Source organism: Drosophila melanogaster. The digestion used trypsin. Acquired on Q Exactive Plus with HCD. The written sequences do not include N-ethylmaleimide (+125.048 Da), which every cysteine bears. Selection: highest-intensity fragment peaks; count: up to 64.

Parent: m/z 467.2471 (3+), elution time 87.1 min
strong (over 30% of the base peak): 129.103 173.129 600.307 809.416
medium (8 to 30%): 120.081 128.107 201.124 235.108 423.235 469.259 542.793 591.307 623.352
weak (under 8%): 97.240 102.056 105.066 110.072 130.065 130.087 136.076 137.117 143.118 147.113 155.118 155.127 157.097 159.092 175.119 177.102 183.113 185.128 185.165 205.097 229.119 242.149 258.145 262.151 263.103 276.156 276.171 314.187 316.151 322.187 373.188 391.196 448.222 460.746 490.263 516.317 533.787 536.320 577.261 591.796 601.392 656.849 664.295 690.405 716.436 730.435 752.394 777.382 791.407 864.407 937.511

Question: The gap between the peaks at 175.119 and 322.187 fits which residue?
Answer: Observed difference: 147.068. Matching residue: phenylalanine (F). Residue mass: 147.068.

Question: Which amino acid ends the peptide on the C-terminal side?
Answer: R, arginine.

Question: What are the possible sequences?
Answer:
1. SIDFKGESITFR (secure, 99%)

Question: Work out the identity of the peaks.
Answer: immonium E = 102.056, immonium F = 120.081, a2 = 173.129, y1 = 175.119, b2-H2O = 183.113, b2 = 201.124, int ID = 229.119, int DF-CO = 235.108, int DF = 263.103, int FK = 276.171, b3 = 316.151, y2 = 322.187, int DFK = 391.196, y3 = 423.235, int DFKG = 448.222, y8-NH3²⁺ = 460.746, y8²⁺ = 469.259, y9-H2O²⁺ = 533.787, y4 = 536.320, y9²⁺ = 542.793, y10-NH3²⁺ = 591.796, y10²⁺ = 600.307, y5 = 623.352, y11²⁺ = 656.849, y6 = 752.394, b7 = 777.382, y7-H2O = 791.407, y7 = 809.416, b8 = 864.407, y8 = 937.511

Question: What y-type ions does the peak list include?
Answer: y1, y2, y3, y4, y5, y6, y7, y8, y9, y10 and y11.

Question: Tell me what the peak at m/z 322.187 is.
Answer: The peak at m/z 322.187 is assigned to y2, which represents the last 2 residues (FR), charge 1+.